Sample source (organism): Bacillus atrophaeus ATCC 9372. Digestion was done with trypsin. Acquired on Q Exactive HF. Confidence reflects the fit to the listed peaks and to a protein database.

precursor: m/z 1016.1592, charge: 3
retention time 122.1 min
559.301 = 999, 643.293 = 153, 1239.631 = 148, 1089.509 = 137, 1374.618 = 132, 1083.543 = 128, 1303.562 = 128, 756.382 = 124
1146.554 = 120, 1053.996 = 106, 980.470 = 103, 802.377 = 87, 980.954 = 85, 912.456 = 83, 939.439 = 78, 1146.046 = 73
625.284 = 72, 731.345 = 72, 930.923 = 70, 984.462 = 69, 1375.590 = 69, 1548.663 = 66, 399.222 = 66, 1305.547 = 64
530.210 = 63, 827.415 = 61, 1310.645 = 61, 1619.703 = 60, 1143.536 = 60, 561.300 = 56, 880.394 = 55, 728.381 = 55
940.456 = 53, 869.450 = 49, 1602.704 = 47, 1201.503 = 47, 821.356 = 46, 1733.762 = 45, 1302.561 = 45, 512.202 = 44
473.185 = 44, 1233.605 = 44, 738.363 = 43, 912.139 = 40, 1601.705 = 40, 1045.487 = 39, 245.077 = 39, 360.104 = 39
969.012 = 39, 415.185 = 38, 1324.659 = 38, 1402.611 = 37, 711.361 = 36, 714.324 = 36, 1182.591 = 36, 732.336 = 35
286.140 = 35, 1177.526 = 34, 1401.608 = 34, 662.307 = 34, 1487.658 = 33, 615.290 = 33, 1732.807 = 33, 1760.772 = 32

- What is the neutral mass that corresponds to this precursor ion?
  By the relation M = (m/z − 1.00728) × 3, M is 3045.456 Da.

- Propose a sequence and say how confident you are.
  IGLDEDILAFVTSANIAC(cam)GFHAGDPGVMR
How sure: secure, 99%

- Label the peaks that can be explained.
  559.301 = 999 [y5], 643.293 = 153 [b6], 1239.631 = 148 [?], 1089.509 = 137 [y21 2+], 1374.618 = 132 [y13], 1083.543 = 128 [?], 1303.562 = 128 [y12], 756.382 = 124 [b7]
1146.554 = 120 [y22 2+ 13C], 1053.996 = 106 [y20 2+], 980.470 = 103 [y19 2+], 802.377 = 87 [y8], 980.954 = 85 [?], 912.456 = 83 [?], 939.439 = 78 [y9], 1146.046 = 73 [y22 2+]
625.284 = 72 [b6-H2O], 731.345 = 72 [y7], 930.923 = 70 [y18 2+], 984.462 = 69 [?], 1375.590 = 69 [?], 1548.663 = 66 [?], 399.222 = 66 [b4], 1305.547 = 64 [?]
530.210 = 63 [?], 827.415 = 61 [?], 1310.645 = 61 [?], 1619.703 = 60 [?], 1143.536 = 60 [y11], 561.300 = 56 [?], 880.394 = 55 [y17 2+], 728.381 = 55 [a7]
940.456 = 53 [?], 869.450 = 49 [b8], 1602.704 = 47 [y15 13C], 1201.503 = 47 [?], 821.356 = 46 [?], 1733.762 = 45 [?], 1302.561 = 45 [?], 512.202 = 44 [?]
473.185 = 44 [int(LDED)], 1233.605 = 44 [?], 738.363 = 43 [b7-H2O], 912.139 = 40 [?], 1601.705 = 40 [y15], 1045.487 = 39 [y20-NH3 2+], 245.077 = 39 [int(DE)], 360.104 = 39 [int(DED)]
969.012 = 39 [?], 415.185 = 38 [?], 1324.659 = 38 [y25 2+], 1402.611 = 37 [?], 711.361 = 36 [?], 714.324 = 36 [y7-NH3], 1182.591 = 36 [?], 732.336 = 35 [?]
286.140 = 35 [int(GLD)], 1177.526 = 34 [?], 1401.608 = 34 [?], 662.307 = 34 [?], 1487.658 = 33 [?], 615.290 = 33 [?], 1732.807 = 33 [?], 1760.772 = 32 [?]

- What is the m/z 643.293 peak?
  Peak at m/z 643.293, assigned b6: the first 6 residues (IGLDED), charge 1+.